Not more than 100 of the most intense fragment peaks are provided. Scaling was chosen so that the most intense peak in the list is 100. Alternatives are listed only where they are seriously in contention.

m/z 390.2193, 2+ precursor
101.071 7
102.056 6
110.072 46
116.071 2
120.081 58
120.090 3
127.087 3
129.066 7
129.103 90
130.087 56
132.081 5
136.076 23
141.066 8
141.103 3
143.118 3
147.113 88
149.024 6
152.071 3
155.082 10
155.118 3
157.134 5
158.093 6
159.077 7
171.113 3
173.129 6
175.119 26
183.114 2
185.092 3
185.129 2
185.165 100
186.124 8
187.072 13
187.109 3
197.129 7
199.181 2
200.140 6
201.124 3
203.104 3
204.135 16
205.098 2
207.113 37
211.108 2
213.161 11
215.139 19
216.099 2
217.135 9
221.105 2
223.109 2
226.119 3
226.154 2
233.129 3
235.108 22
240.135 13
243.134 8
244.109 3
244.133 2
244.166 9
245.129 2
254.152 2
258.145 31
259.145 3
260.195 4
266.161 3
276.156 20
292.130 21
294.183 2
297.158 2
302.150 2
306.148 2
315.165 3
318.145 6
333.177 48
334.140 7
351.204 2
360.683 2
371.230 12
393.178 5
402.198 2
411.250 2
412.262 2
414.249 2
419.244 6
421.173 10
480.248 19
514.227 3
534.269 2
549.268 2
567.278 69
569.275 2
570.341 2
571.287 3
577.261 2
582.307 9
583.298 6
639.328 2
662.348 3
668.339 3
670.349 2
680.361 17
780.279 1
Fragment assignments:
mz,ion
185.17,a2
129.10,y1-18
147.11,y1
567.28,y5
120.08,imm(F)
130.09,y1-17
333.18,y3
207.11,internal SF-28
258.15,y2-18
235.11,internal SF
292.13,internal SFG
276.16,y2
480.25,y4
680.36,y6
187.07,internal GE
213.16,b2
421.17,internal SFGE
159.08,internal GE-28
334.14,internal FGE
102.06,imm(E)
173.13,internal IS-28
201.12,internal IS
315.17,y3-18
662.35,y6-18
205.10,internal FG
183.11,internal IS-18
549.27,y5-18
Call: VISFGEK, 0.99
Modifications: none; Theoretical neutral mass: 778.4225 Da; Matched intensity: 65%; Backbone bonds with an ion: 6 of 6; Protein match: Aspartokinase (NCU04118, Q1K7N1); Location: 154-160; Species: Neurospora crassa; Residues the ladder does not order: none

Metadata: In terms of species, the sample is from Neurospora crassa. Conditions of this sample: strain: FGSC 2489; genotype: wild type; medium: Vogel's salts, pre-grown on 2% sucrose; treatment: D-xylose; dose: 2 mM; time: 2 minute. Protease: trypsin. The instrument used was Q Exactive.